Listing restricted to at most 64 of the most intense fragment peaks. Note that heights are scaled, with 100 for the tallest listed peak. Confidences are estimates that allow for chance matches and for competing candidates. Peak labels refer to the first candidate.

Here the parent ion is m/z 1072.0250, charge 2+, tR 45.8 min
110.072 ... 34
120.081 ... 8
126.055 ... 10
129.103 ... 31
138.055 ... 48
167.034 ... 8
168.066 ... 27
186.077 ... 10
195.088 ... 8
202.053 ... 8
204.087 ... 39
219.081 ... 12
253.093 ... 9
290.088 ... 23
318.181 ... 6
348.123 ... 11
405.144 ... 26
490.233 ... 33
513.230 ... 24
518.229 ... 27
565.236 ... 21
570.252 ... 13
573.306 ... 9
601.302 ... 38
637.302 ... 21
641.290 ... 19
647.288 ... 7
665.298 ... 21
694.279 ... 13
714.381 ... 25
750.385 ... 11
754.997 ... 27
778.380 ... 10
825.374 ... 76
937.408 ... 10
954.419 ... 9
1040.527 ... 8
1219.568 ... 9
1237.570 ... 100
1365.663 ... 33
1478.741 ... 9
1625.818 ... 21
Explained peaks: y4 at 513.230, y5 at 570.252, y6 at 641.290, y8 at 825.374, y9 at 954.419, y12 at 1237.570, y13 at 1365.663, y14 at 1478.741, y15 at 1625.818, b2 at 219.081, b3 at 348.123, b4 at 405.144, b5 at 518.229, b6 at 665.298, b7 at 778.380, y12-H2O at 1219.568, b6-CH4SO at 601.302, b6-H2O at 647.288, b7-CH4SO at 714.381, a5 at 490.233, a6 at 637.302, a7 at 750.385, int. GH at 195.088, int. HD at 253.093, int. GIF at 318.181, int. PSAGHD at 565.236, immonium H at 110.072, immonium F at 120.081
Likeliest peptide: AM(ox)EGIFIKPSVEPSAGHDEL
Certainty: 0.99
Formula: C94H147N23O32S
Precursor mass error: +2.4 ppm
Matched intensity: 70%
Backbone bonds with an ion: 12 of 19
Source protein: Stromal cell-derived factor 2-like protein 1 (SDF2L1, Q9HCN8)
Position in protein: 202-221
Organism: Homo sapiens
Order not fixed by the main ion series: A1-M2, P9-V11, P13-S14, H17-L20

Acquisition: Monoclonal antibodies were used to immunoprecipitate their target proteins from cell culture extracts, maize or zebrafish tissue lysates. The specific bands, identified by comparison with a negative antibody control on SDS-PAGE and Western blot, were excised and analysed by LC-MS/MS to identify the antigen. The sample: material: SDS-PAGE gel band of immunoprecipitate; treatment: immunoprecipitation with monoclonal antibody; extract: antibody pull-down, in-gel digest. Proteins were proteolysed with trypsin. Dissociation method: HCD.